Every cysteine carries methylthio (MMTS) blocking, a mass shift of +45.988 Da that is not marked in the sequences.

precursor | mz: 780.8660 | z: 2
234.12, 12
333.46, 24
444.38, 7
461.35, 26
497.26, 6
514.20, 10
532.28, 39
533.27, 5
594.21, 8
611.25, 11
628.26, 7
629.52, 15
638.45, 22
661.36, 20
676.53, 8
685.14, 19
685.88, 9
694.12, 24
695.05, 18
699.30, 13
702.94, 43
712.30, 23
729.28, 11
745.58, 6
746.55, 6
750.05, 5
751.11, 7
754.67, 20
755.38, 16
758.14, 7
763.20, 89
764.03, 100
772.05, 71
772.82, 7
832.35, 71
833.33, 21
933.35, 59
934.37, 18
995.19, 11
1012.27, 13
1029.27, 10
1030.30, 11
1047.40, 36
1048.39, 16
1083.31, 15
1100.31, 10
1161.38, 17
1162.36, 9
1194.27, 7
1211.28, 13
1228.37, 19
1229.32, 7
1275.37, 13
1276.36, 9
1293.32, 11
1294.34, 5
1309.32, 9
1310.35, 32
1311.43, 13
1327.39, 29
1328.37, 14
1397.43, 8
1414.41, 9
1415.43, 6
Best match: GVENNNTGNEAQVSK
Chance of being right: 99%
Modifications: none | Elemental formula: C61H101N21O27 | Share of listed intensity explained: 59% | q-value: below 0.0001 | Source protein: Calponin-homology (CH) domain-containing protein (BEMITA_LOCUS11380, A0A9P0CGX5) | Protein's organism: Bemisia tabaci | Neutral mass: 1559.717 Da | Order not shown by the fragments: G1-V2, G8-N9
Fragment matches: 832.35 is y8 | 772.05 is parent-H2O(2+) | 933.35 is y9 | 702.94 is y13(2+) | 532.28 is y5 | 1047.40 is y10 | 1327.39 is b13 | 461.35 is y4 | 712.30 is b7-NH3 | 638.45 is y12(2+) | 833.33 is y8 isotope | 661.36 is y6 | 1228.37 is b12 | 934.37 is y9 isotope | 1161.38 is y11 | 1048.39 is y10 isotope | 1083.31 is b11-NH3 | 1328.37 is b13 isotope | 1275.37 is y12 | 1211.28 is b12-NH3 | 1012.27 is b10-NH3 | 234.12 is y2 | 611.25 is b6-NH3 | 729.28 is b7 | 1029.27 is b10 | 514.20 is b5 | 1100.31 is b11 | 1276.36 is y12 isotope | 1162.36 is y11 isotope | 1414.41 is b14 | 1397.43 is b14-NH3 | 628.26 is b6 | 1229.32 is b12 isotope | 1415.43 is b14 isotope | 497.26 is b5-NH3 | 533.27 is y5 isotope

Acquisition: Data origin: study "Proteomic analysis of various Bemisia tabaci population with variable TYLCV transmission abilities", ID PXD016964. Material from Bemisia tabaci was analysed. Sample details: material: whole adult insects; medium: cotton seedlings. The proteins were cleaved with trypsin. MS used: LTQ Orbitrap Velos. MS2 resolution: low (0.5 m/z tolerance).